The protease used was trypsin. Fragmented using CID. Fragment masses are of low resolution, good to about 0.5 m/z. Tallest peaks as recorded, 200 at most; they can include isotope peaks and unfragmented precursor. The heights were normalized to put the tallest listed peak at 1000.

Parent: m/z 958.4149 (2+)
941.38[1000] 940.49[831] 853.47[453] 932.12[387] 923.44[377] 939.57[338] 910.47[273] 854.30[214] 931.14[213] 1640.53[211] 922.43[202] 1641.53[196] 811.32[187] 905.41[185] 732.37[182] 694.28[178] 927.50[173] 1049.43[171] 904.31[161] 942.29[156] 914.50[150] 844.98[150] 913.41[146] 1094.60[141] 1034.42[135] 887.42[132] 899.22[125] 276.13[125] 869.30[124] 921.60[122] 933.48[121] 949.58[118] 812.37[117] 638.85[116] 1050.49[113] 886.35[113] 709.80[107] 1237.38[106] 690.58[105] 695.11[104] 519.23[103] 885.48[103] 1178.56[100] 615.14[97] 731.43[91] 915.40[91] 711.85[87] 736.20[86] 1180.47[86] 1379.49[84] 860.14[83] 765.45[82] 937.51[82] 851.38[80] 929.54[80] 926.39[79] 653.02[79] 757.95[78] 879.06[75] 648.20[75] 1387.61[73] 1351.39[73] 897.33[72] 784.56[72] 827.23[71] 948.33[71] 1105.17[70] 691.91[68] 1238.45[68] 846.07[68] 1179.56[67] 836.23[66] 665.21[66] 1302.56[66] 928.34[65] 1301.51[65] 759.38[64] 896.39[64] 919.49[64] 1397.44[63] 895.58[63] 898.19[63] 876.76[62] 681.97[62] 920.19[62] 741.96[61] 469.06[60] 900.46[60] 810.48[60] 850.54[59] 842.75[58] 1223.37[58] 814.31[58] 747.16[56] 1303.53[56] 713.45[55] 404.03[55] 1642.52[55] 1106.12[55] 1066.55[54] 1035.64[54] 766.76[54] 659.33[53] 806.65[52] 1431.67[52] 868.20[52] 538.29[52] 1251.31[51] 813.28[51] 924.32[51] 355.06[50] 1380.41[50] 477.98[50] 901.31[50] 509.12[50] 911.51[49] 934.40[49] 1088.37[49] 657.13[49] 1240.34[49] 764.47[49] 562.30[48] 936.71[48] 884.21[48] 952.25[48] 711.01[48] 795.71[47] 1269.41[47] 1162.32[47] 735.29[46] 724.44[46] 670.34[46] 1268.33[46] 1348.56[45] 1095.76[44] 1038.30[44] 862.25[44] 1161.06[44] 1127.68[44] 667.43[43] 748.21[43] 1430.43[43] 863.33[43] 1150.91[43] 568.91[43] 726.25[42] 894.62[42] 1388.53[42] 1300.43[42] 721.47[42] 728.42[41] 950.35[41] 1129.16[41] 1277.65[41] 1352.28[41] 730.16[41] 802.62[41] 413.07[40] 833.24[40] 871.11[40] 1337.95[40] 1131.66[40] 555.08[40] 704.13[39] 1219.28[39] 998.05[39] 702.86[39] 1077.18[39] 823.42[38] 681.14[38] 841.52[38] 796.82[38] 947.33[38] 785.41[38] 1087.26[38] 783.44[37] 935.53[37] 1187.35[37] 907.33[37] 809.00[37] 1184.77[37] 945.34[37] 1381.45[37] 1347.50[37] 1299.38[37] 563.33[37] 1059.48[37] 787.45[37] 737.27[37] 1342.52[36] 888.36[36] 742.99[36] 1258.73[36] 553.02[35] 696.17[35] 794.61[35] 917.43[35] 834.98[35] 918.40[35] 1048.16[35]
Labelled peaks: 276.13 y2 | 519.23 y5 | 648.20 y6 | 736.20 b7 | 737.27 b7+i | 811.32 y7 | 812.37 y7+i | 853.47 y15^2 | 948.33 y8 | 949.58 precursor-H2O^2 | 1049.43 y9 | 1050.49 y9+i | 1088.37 b10-NH3 | 1180.47 y10 | 1237.38 y11 | 1238.45 y11+i | 1379.49 b12-H2O | 1640.53 b15 | 1641.53 b15+i
Possible identities:
#1 (-17.03)-QVPEQNGMTHYEAGDTR (confidence 0.99)
Modifications: cyclisation to pyroglutamate on the N-terminus; Molecular formula: C79H118N24O30S; Matched intensity: 14%; Cleavages seen: 9 of 16